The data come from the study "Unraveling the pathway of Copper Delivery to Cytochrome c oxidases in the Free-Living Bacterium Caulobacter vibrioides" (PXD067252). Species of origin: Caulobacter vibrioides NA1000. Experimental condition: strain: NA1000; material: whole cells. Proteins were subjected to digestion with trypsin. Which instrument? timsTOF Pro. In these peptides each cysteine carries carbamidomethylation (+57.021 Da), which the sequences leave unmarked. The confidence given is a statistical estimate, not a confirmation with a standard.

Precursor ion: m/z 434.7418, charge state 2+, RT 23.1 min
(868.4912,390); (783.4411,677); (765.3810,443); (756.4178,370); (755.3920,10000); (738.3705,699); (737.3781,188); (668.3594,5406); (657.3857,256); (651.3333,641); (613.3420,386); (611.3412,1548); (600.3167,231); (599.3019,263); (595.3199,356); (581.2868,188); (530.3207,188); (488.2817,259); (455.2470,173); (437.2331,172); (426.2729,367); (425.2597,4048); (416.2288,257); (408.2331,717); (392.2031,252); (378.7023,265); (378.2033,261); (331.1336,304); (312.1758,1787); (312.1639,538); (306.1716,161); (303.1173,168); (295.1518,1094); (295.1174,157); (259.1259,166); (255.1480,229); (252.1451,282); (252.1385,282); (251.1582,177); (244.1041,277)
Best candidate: LSGWIHR 99%
Mass error: -2.8 ppm
Matched intensity: 77%
Bond coverage: 5 of 6
Protein: Aspartate--tRNA(Asp/Asn) ligase (aspS, Q9A734)
Protein positions: 23-29
Neutral mass: 867.469 Da
Fragment ions: 755.3920 y(6) | 668.3594 y(5) | 425.2597 y(3) | 312.1758 y(2) | 611.3412 y(4) | 295.1518 y(2)-NH3 | 408.2331 y(3)-NH3 | 738.3705 y(6)-NH3 | 651.3333 y(5)-NH3 | 378.2033 y(6)++ | 737.3781 y(6)-H2O | 306.1716 y(4)++